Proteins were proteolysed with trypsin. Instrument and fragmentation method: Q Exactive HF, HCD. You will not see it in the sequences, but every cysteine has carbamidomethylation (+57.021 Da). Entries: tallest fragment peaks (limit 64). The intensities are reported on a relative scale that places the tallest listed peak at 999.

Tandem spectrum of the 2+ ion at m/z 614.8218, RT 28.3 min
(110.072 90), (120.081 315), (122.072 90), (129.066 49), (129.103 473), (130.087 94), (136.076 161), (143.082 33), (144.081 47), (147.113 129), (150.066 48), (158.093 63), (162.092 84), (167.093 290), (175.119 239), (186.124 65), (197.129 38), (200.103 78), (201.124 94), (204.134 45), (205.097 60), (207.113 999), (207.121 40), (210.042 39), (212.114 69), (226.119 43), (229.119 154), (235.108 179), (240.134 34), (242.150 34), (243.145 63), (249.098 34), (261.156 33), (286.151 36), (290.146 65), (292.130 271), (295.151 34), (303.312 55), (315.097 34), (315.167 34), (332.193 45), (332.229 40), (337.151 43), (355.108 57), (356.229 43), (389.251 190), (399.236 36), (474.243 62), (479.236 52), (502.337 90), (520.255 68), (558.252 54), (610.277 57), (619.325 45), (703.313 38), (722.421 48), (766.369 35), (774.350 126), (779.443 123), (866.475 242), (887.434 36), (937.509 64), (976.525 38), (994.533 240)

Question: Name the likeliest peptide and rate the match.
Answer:
#1 SFGASGGYIGGKK, probability 0.98

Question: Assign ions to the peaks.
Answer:
207.11,a2+
129.10,y1-H2O+
120.08,F immonium
292.13,b3+
866.48,y9+
994.53,y11+
389.25,y4+
235.11,b2+
136.08,Y immonium
147.11,y1+
779.44,y8+
130.09,y1-NH3+
502.34,y5+
186.12,internal GK
937.51,y10+
243.15,internal GGK
205.10,internal FG
129.07,internal GA
722.42,y7+
356.23,internal IGGK
332.23,y3+
976.53,y11-H2O+

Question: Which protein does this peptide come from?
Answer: Serine palmitoyltransferase 2 (Sptlc2, P97363), residues 378 to 390; number of other genes with the same peptide: 1.

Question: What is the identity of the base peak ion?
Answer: The signal at m/z 207.113 is annotated a2+: the first 2 residues (SF), charge 1+, minus CO.

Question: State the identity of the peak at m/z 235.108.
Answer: The peak at m/z 235.108 is b2+: the first 2 residues (SF), charge 1+.

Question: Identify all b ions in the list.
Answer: b2 and b3.